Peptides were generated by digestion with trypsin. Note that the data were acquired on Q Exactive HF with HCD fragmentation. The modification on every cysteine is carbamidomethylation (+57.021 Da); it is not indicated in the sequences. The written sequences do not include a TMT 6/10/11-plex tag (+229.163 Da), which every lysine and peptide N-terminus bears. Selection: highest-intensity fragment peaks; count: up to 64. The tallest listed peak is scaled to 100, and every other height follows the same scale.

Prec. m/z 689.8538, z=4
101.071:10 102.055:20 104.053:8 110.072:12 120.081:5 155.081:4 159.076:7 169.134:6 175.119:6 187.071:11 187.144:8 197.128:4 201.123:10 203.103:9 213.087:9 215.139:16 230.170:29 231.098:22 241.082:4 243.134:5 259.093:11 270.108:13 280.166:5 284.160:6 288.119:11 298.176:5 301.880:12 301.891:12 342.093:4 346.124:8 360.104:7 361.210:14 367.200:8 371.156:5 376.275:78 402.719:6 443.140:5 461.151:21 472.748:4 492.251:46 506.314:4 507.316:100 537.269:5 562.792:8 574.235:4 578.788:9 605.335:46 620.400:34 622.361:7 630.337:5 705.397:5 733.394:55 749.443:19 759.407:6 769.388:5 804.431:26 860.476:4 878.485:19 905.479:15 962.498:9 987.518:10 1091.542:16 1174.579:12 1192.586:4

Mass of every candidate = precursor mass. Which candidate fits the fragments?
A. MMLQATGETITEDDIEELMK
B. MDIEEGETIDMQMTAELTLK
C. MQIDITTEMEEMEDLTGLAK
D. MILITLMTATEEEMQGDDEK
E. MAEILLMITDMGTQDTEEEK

A - MMLQATGETITEDDIEELMK. The b and y ions that match come to 14 for A, 2 for B, 2 for C, 2 for D and 2 for E.

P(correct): 0.99
Fragment ions: y2 at 507.316 | y1 at 376.275 | b4 at 733.394 | b3 at 605.335 | b2 at 492.251 | y3 at 620.400 | whole tag at 230.170 | b5 at 804.431 | int. ET at 231.098 | int. TEDD at 461.151 | immonium E at 102.055 | y4 at 749.443 | y5 at 878.485 | b8 at 1091.542 | int. TI at 215.139 | b6 at 905.479 | b1 at 361.210 | int. TGE-H2O at 270.108 | b9-H2O at 1174.579 | int. GE at 187.071 | int. TGE at 288.119 | int. EE at 259.093 | immonium Q at 101.071 | int. ET-CO at 203.103 | int. ET-H2O at 213.087 | b7 at 962.498 | int. TI-CO at 187.144 | int. TED at 346.124 | immonium M at 104.053 | int. TG at 159.076 | int. EDD at 360.104 | a4 at 705.397 | int. IE at 243.134 | b9 at 1192.586 | y5-H2O at 860.476 | int. EDD-H2O at 342.093 | int. TI-H2O at 197.128 | int. EE-H2O at 241.082